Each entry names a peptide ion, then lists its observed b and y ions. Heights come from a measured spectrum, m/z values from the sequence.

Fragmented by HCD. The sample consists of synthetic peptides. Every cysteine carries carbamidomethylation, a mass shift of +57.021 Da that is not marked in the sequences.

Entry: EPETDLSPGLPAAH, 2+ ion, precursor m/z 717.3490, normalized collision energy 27
156.077 [0.130] = y1
227.114 [0.040] = y2
395.204 [0.650] = y4
457.193 [0.030] = b4
508.288 [0.040] = y5
565.309 [0.080] = y6
652.828 [0.070] = y13^2
662.362 [1.000] = y7
685.304 [0.040] = b6
749.394 [0.490] = y8
772.336 [0.050] = b7
862.478 [0.180] = y9
977.505 [0.130] = y10
1039.494 [0.040] = b10
1078.553 [0.100] = y11
1207.584 [0.060] = b12
1278.621 [0.030] = b13

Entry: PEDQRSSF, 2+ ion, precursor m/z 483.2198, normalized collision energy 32
166.086 [0.120] = y1
227.103 [0.210] = b2
253.118 [0.030] = y2
342.130 [0.100] = b3
357.164 [0.040] = b6^2
400.680 [0.040] = b7^2
496.251 [0.040] = y4
624.310 [0.640] = y5
739.337 [0.730] = y6
800.353 [0.050] = b7
868.380 [1.000] = y7

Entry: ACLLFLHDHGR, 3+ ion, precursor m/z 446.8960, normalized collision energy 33
175.119 [0.270] = y1
232.075 [0.560] = b2
232.140 [0.140] = y2
311.146 [0.850] = y5^2
345.159 [0.090] = b3
367.688 [0.440] = y6^2
369.199 [1.000] = y3
428.231 [0.050] = b7^2
441.222 [0.710] = y7^2
458.243 [0.010] = b4
484.226 [0.560] = y4
497.764 [0.620] = y8^2
554.307 [0.350] = y9^2
621.285 [0.850] = y5
634.322 [0.090] = y10^2
734.369 [0.510] = y6
881.438 [0.480] = y7
994.522 [0.120] = y8

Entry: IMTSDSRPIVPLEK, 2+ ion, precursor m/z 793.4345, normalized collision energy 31
147.113 [0.210] = y1
245.132 [0.129] = b2
276.155 [0.274] = y2
389.239 [0.048] = y3
486.292 [0.807] = y4
519.819 [0.097] = y9^2
550.792 [0.065] = b10^2
599.318 [0.065] = b11^2
671.372 [0.161] = y12^2
736.893 [0.226] = y13^2
791.372 [0.081] = b7
795.497 [0.048] = y7
1001.508 [0.097] = b9
1038.631 [0.129] = y9
1100.577 [1.000] = b10
1240.690 [0.081] = y11
1310.714 [0.242] = b12
1341.737 [0.403] = y12
1439.756 [0.210] = b13
1472.778 [0.065] = y13

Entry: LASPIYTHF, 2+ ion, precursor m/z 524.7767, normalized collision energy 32
166.086 [0.140] = y1
185.128 [0.900] = b2
272.160 [0.200] = b3
303.145 [0.670] = y2
340.674 [0.040] = y5^2
389.200 [1.000] = y6^2
404.193 [0.400] = y3
432.716 [0.270] = y7^2
567.256 [0.780] = y4
680.340 [0.450] = y5
777.393 [0.670] = y6
864.425 [0.480] = y7
883.467 [0.020] = b8
935.462 [0.230] = y8

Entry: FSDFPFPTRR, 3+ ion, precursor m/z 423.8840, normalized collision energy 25
175.119 [0.030] = y1
235.108 [0.090] = b2
265.164 [0.020] = y4^2
338.698 [0.010] = y5^2
350.135 [0.040] = b3
387.224 [0.230] = y6^2
460.759 [0.660] = y7^2
518.272 [0.590] = y8^2
529.320 [0.030] = y4
561.788 [1.000] = y9^2

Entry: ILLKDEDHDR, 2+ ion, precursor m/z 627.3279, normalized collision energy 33
175.119 [0.574] = y1
227.175 [0.897] = b2
290.146 [0.088] = y2
340.259 [0.074] = b3
427.205 [0.588] = y3
457.702 [0.618] = y7^2
514.244 [0.809] = y8^2
542.232 [0.147] = y4
570.786 [0.427] = y9^2
671.274 [0.338] = y5
786.301 [1.000] = y6
827.451 [0.103] = b7
914.396 [0.838] = y7
1027.480 [0.721] = y8
1079.537 [0.088] = b9
1140.564 [0.074] = y9

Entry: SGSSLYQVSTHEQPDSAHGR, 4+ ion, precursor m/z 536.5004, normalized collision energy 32
145.061 [0.465] = b2
175.119 [0.202] = y1
185.103 [0.081] = y3^2
220.622 [0.040] = y4^2
232.093 [0.162] = b3
232.140 [0.141] = y2
264.138 [0.162] = y5^2
319.125 [0.030] = b4
369.199 [0.182] = y3
370.178 [0.202] = y7^2
378.508 [0.071] = y10^3
412.190 [0.020] = y11^3
432.209 [0.051] = b5
440.236 [0.101] = y4
474.224 [0.121] = y13^3
498.728 [0.040] = y9^2
516.910 [0.051] = y14^3
527.268 [0.384] = y5
567.258 [0.303] = y10^2
571.264 [0.222] = y15^3
617.782 [0.131] = y11^2
642.295 [0.091] = y6
661.298 [0.606] = y12^2
702.823 [0.081] = b13^2
710.832 [1.000] = y13^2
723.331 [0.586] = b7
739.348 [0.768] = y7
774.861 [0.344] = y14^2
852.379 [0.394] = b16^2
856.393 [0.455] = y15^2
867.407 [0.192] = y8
912.935 [0.040] = y16^2
996.449 [0.151] = y9
1133.508 [0.040] = y10
1321.588 [0.030] = y12
1420.656 [0.020] = y13

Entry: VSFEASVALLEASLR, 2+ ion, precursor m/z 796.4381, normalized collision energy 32
175.119 [0.080] = y1
187.108 [0.040] = b2
288.203 [0.020] = y2
334.176 [0.020] = b3
375.235 [0.040] = y3
446.272 [0.120] = y4
463.219 [0.050] = b4
534.256 [0.040] = b5
575.315 [0.100] = y5
621.288 [0.030] = b6
688.399 [0.210] = y6
720.356 [0.020] = b7
801.483 [0.280] = y7
872.520 [1.000] = y8
971.588 [0.390] = y9
1058.620 [0.630] = y10
1129.658 [0.370] = y11
1258.700 [0.170] = y12
1405.769 [0.060] = y13
1492.801 [0.040] = y14

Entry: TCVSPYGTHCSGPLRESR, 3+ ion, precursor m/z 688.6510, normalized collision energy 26
262.086 [0.420] = b2
262.151 [0.040] = y2
361.154 [0.160] = b3
448.186 [0.120] = b4
599.791 [0.010] = y10^2
650.315 [0.010] = y11^2
678.826 [0.070] = y12^2
760.357 [0.030] = y13^2
808.884 [0.850] = y14^2
852.400 [1.000] = y15^2
901.934 [0.840] = y16^2
981.949 [0.020] = y17^2

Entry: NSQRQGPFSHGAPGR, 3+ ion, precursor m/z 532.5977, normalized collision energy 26
175.119 [0.098] = y1
297.659 [0.686] = y6^2
329.193 [0.255] = y3
341.175 [0.177] = y7^2
400.230 [0.118] = y4
457.252 [1.000] = y5
463.236 [0.177] = y9^2
491.746 [0.137] = y10^2
570.271 [0.510] = b10^2
594.311 [0.314] = y6
598.781 [0.255] = b11^2
634.300 [0.137] = b12^2
671.322 [0.137] = b6
681.343 [0.235] = y7
697.855 [0.118] = y13^2
711.337 [0.078] = b14^2
741.371 [0.118] = y14^2
828.411 [0.078] = y8
915.443 [0.196] = b8
1002.475 [0.471] = b9

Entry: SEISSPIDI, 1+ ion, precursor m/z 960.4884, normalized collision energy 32
217.082 [0.360] = b2
247.129 [0.080] = y2
330.166 [0.160] = b3
360.213 [0.060] = y3
417.198 [0.050] = b4
457.266 [1.000] = y4
504.230 [0.030] = b5
544.298 [0.120] = y5
601.283 [0.030] = b6
714.367 [0.020] = b7

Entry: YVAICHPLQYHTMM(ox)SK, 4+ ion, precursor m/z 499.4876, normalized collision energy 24
263.139 [0.100] = b2
334.176 [0.010] = b3
417.867 [0.020] = y10^3
516.897 [0.090] = y12^3
554.591 [0.060] = y13^3
578.270 [1.000] = y14^3
611.293 [0.140] = y15^3
613.268 [0.020] = y5
626.297 [0.080] = y10^2
694.826 [0.060] = y11^2
750.327 [0.010] = y6
774.841 [0.090] = y12^2
831.383 [0.010] = y13^2